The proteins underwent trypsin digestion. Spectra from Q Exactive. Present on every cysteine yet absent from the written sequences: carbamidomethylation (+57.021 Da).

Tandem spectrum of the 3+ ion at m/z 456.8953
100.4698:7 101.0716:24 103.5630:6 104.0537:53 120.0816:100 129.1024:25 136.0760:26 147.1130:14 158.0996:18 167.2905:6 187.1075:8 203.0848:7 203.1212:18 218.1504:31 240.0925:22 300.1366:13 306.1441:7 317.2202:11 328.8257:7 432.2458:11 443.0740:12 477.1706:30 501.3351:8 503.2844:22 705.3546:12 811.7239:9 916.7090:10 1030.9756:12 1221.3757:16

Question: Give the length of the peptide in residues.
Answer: Length: 13 residues.

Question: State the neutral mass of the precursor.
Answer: In daltons, 1367.664, from (m/z − 1.00728) × 3.

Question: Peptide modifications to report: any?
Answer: No reportable modification.

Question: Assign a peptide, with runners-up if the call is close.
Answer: MVSAFQAMADVAK
Probability correct: 0.99
Lower-ranked matches: none

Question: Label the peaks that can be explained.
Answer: 101.0716 [imm. Q], 104.0537 [imm. M], 120.0816 [imm. F], 129.1024 [y1-H2O], 147.1130 [y1], 187.1075 [internal-VS], 203.0848 [internal-AM], 203.1212 [a2], 218.1504 [y2], 300.1366 [b3-H2O], 306.1441 [internal-SAF], 317.2202 [y3], 432.2458 [y4], 503.2844 [y5], 705.3546 [y7]

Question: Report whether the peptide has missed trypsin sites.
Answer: Missed cleavages: none.

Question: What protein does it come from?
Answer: Probable sugar-binding periplasmic protein (HMPREF9195_00152, A0AA87NSF0, Treponema medium), residues 228 to 240.

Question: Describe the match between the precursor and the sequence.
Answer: +4.6 ppm, based on a calculated m/z of 456.8932.